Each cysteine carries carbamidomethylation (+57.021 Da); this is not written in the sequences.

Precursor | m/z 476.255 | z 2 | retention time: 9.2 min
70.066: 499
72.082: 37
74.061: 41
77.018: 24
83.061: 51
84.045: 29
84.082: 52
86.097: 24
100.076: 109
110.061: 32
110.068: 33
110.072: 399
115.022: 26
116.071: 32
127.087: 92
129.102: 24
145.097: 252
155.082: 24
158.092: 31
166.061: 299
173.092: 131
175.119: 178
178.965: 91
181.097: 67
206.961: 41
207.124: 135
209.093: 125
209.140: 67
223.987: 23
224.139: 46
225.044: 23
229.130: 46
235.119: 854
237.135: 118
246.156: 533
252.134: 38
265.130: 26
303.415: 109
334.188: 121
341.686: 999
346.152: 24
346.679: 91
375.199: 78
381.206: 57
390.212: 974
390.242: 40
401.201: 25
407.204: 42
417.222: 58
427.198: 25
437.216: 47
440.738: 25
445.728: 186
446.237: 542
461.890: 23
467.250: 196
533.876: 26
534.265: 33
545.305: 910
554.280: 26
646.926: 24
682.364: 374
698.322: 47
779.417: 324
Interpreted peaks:
- y1+ +R, 175.119
- y2+ +A, 246.156
- y3+ +E, 375.199
- y4+ +A, 446.237
- y5+ +V, 545.305
- y6+ +H, 682.364
- y6++, 341.686
- y7+ +P, 779.417
- y7++, 390.212
- y8++ +T, 440.738
- b2+ +AT, 173.092
- b4+ +PH, 407.204
- y1-NH3+, 158.092
- y2-NH3+, 229.130
- y7-H2O++, 381.206
- b2-H2O+, 155.082
- b3-H2O+, 252.134
- a2+, 145.097
- p-H2O++, 467.250
- internal-PH-CO, 207.124
- internal-HV-CO, 209.140
- internal-PH, 235.119
- internal-HV, 237.135
- internal-PHV, 334.188
- internal-HVAE, 437.216
- internal-PHVAE, 534.265
- imm(P), 70.066
- imm(V), 72.082
- imm(T), 74.061
- imm(E-H2O), 84.045
- imm(H), 110.072
Possible identities:
* ATPHVAEAR (0.99)
Theoretical neutral mass: 950.4934 Da | Bonds covered: 8 of 8 | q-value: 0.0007 | Residues the ladder does not order: none

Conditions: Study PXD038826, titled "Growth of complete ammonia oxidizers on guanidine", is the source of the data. The analysed material came from Candidatus Nitrospira inopinata. Proteolysis: trypsin. Precursors were fragmented using HCD; instrument: Q Exactive HF.